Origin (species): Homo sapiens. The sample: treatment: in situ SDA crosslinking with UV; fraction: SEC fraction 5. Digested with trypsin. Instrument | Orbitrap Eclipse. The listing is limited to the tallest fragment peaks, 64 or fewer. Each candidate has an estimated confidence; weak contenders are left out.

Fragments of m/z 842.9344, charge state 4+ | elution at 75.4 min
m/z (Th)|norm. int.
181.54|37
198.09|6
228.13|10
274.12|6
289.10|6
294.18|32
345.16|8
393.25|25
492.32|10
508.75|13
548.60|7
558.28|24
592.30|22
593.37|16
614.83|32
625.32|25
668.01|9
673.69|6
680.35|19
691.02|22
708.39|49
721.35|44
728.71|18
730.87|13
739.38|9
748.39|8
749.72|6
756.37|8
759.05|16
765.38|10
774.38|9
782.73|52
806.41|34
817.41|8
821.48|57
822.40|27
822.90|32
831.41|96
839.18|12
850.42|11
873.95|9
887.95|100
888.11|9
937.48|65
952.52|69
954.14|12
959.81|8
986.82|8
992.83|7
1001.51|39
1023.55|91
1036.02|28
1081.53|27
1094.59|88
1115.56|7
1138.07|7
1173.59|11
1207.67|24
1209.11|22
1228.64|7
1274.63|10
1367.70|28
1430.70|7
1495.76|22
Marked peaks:
ion	m/z
y2+ +FK	294.18
y3+ +V	393.25
y4+ +V	492.32
y5+ +T	593.37
y6+ +D	708.39
y7+ +L	821.48
y8+ +M	952.52
y9+ +A	1023.55
y10+ +A	1094.59
y11+ +L	1207.67
y12+ +C(cam)	1367.70
y13+ +Q	1495.76
y13++	748.39
b8++	508.75
b9+ +V	1115.56
b9++	558.28
b10+ +L	1228.64
b10++	614.83
b11++ +M	680.35
b12++ +T	730.87
b13++ +S	774.38
b14++ +N	831.41
b15++ +I	887.95
b15+++	592.30
b16++ +V	937.48
b16+++	625.32
b17++ +Q	1001.51
b17+++	668.01
b18++ +C(cam)	1081.53
b18+++	721.35
b19++ +L	1138.07
b19+++	759.05
b20++ +A	1173.59
b20+++	782.73
b21++ +A	1209.11
b21+++	806.41
b22++ +M	1274.63
b25+++ +LDT	959.81
b26+++ +V	992.83
y13-H2O++	739.38
b13-H2O++	765.38
b14-H2O++	822.40
b25-NH3++	1430.70
int NI	228.13
int C(cam)L	274.12
int QC(cam)	289.10
int C(cam)LA	345.16
b14-H2O++ 13C	822.90
Suggested sequence: RHLEEHVDVLMTSNIVQC(cam)LAAMLDTVVFK
Posterior probability: 0.99
Modifications: carbamidomethylation on C18; Molecular formula: C147H242N40O44S3; Precursor mass error: -0.2 ppm; Cleavages seen: 20 of 28; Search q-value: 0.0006; Protein's organism: Homo sapiens; Neutral mass: 3367.708 Da; Order not shown by the fragments: R1-D8, F28-K29